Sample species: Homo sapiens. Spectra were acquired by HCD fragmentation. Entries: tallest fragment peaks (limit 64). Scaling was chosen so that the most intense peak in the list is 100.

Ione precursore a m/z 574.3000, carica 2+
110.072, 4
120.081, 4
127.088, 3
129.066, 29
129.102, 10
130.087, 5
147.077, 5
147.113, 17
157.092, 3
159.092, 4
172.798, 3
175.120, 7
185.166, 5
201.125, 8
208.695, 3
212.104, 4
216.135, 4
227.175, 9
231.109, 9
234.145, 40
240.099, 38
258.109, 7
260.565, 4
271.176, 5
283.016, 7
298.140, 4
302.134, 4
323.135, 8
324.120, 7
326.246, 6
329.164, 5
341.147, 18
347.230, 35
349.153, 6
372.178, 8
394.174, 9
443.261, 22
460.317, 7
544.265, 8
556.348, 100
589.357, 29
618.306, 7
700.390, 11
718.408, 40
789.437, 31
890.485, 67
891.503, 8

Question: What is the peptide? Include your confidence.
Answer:
* EQTAEEILSK	99%

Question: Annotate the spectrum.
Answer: 890.485 is y8 | 234.145 is y2 | 240.099 is b2-H2O | 347.230 is y3 | 789.437 is y7 | 589.357 is y5 | 341.147 is b3-H2O | 147.113 is y1 | 700.390 is y6-H2O | 129.102 is y1-H2O | 227.175 is int(IL) | 372.178 is int(EEI) | 201.125 is int(LS) | 258.109 is b2 | 460.317 is y4 | 130.087 is y1-NH3 | 216.135 is y2-H2O | 302.134 is int(TAE)

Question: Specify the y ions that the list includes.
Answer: y1, y2, y3, y4, y5, y7 and y8.

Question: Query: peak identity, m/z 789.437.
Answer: At m/z 789.437: y7, corresponding to the last 7 residues (AEEILSK), charge 1+.

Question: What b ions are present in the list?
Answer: b2.

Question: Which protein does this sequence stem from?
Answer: Beta-adducin (ADD2, P35612), residues 655 to 664.